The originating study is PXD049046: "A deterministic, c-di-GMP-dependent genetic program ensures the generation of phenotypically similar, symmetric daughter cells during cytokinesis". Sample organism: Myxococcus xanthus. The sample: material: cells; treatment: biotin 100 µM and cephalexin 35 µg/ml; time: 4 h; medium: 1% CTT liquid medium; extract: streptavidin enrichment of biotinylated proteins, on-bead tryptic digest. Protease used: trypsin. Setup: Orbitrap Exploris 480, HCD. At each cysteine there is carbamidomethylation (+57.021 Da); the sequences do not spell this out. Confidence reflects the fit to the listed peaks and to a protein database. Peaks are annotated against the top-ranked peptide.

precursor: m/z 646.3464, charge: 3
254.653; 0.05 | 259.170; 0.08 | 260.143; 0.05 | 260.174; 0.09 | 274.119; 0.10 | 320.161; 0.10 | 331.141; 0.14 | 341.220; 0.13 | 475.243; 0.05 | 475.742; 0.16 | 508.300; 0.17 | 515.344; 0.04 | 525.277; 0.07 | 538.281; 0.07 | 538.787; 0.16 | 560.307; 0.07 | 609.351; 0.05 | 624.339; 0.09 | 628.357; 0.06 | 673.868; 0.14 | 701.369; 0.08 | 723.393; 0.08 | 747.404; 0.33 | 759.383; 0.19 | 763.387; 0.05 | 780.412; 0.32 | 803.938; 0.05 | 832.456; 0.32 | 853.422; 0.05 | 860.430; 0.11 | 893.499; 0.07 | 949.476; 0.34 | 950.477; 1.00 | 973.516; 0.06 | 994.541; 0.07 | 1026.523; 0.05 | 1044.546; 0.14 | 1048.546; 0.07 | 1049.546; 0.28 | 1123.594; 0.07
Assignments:
  515.344 y4
  560.307 y10++
  624.339 y11++ +Q
  673.868 y12++ +V
  747.404 y13++ +F
  803.938 y14++ +I
  832.456 y15++ +G
  274.119 b2 +SW
  331.141 b3 +G
Top candidate: SWGIFVQSPAHPDALRR
Reliability: fairly high
Mods: none | Elemental formula: C88H133N27O23 | Intensity explained: 23% | Bonds covered: 7 of 16 | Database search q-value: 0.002
Probably mixed in: TFALTPMGEGLR (2+, m/z 646.84): b3 320.161, y7 759.383, y8 860.430, y9 973.516, y10 1044.546